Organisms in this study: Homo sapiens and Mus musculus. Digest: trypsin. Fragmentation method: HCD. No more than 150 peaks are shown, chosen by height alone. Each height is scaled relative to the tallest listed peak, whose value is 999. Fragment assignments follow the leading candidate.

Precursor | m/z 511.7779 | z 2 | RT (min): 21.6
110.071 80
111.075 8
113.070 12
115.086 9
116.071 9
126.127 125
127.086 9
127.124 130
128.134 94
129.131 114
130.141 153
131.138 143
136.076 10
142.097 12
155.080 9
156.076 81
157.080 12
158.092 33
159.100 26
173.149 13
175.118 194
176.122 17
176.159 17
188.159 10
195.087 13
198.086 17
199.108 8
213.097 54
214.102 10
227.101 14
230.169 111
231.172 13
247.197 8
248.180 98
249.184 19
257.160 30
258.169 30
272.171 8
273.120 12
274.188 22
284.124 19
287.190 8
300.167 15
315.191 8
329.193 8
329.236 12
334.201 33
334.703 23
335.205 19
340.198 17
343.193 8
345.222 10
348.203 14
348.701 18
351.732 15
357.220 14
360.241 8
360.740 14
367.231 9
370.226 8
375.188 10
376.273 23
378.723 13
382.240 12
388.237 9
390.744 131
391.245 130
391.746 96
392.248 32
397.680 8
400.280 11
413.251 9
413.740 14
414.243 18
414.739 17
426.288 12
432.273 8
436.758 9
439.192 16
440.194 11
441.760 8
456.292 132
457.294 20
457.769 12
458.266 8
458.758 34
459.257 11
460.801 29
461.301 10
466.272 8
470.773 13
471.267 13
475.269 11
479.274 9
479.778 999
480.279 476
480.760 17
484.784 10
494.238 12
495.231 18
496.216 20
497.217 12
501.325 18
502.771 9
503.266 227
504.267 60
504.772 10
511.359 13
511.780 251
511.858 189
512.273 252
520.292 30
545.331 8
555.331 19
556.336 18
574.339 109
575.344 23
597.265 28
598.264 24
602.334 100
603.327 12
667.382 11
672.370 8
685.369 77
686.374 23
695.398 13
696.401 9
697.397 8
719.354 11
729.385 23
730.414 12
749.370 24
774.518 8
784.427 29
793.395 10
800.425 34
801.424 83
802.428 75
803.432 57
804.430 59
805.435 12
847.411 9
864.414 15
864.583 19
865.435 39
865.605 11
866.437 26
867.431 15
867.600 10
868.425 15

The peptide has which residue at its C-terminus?
Arginine, R.

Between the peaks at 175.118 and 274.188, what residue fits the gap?
The gap equals 99.070 and corresponds to valine (V), which has a residue mass of 99.068.

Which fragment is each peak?
175.118 y1+ +R; 274.188 y2+ +V; 520.292 y4+ +VM[Oxidation]; 287.190 b1+ +[TMT6plex]-G; 388.237 b2+ +T; 503.266 b3+ +D; 602.334 b4+ +V; 749.370 b5+ +M[Oxidation]; 158.092 y1-NH3+; 257.160 y2-NH3+; 456.292 y4-CH4SO+; 672.370 y6-CH4SO+; 370.226 b2-H2O+; 685.369 b5-CH4SO+; 360.241 a2+; 475.269 a3+; 574.339 a4+; 479.778 precursor-CH4SO++; 502.771 precursor-H2O++; 511.780 precursor++; 230.169 cleaved tag; 126.127 reporter ion; 127.124 reporter ion; 128.134 reporter ion; 129.131 reporter ion; 130.141 reporter ion; 131.138 reporter ion; 176.122 y1+ 13C; 231.172 cleaved tag 13C; 457.294 y4-CH4SO+ 13C; 480.279 precursor-CH4SO++ 13C; 504.267 b3+ 13C; 575.344 a4+ 13C; 686.374 b5-CH4SO+ 13C

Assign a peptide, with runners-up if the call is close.
[TMT6plex]-GTDVM[Oxidation]VR (fairly confident)

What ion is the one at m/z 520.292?
m/z: 520.292 | Ion: y4+ | Description: the last 4 residues (VMVR), charge 1+

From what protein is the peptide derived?
General transcription factor 3C polypeptide 1 (GTF3C1, Q12789, Homo sapiens), residues 325 to 331; it is shared, with other genes numbering 1.

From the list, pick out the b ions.
b1, b2, b3, b4 and b5.

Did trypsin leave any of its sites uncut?
No missed cleavages.